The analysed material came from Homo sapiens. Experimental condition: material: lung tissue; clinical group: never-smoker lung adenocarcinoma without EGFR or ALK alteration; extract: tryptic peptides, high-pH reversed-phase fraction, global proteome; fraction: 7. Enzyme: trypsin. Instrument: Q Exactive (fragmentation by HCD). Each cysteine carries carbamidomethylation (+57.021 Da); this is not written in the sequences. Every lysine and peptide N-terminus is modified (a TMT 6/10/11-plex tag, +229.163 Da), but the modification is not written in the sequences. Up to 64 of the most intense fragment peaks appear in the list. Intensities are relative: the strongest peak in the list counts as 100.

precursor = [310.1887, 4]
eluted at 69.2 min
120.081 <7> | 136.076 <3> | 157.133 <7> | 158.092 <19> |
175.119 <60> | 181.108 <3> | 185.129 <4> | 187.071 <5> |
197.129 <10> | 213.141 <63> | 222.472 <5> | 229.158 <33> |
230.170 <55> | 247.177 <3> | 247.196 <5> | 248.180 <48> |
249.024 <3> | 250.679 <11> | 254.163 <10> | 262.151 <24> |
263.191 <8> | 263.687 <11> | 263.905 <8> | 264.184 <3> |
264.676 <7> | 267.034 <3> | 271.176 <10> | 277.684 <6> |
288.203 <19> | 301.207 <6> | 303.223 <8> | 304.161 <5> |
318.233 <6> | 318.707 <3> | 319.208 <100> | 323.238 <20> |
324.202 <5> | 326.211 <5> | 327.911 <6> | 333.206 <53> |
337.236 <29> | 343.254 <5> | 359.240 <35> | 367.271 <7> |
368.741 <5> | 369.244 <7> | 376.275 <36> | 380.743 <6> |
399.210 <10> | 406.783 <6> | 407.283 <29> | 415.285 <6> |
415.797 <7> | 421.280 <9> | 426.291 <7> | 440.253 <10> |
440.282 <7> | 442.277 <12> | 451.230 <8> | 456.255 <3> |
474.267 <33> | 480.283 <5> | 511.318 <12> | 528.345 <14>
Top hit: ARAHVDALR
Confidence: 99%
Modified residues: only the fixed ones | Elemental formula: C50[13C]4H93N18[15N]O14 | Backbone bonds with an ion: 8 of 8 | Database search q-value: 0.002 | From protein: Apolipoprotein A-I (APOA1, P02647) | Organism: Homo sapiens | Neutral mass: 1236.726 Da | Residues the ladder does not order: none
Peaks accounted for: 158.092 -> y1-NH3; 175.119 -> y1; 222.472 -> b4³⁺; 229.158 -> b2²⁺; 230.170 -> cleaved tag; 264.676 -> b3²⁺; 271.176 -> y2-NH3; 288.203 -> y2; 301.207 -> b1; 324.202 -> b4-H2O²⁺; 333.206 -> b4²⁺; 359.240 -> y3; 440.253 -> b6²⁺; 440.282 -> b2-NH3; 456.255 -> y4-H2O; 474.267 -> y4; 511.318 -> b3-NH3; 528.345 -> b3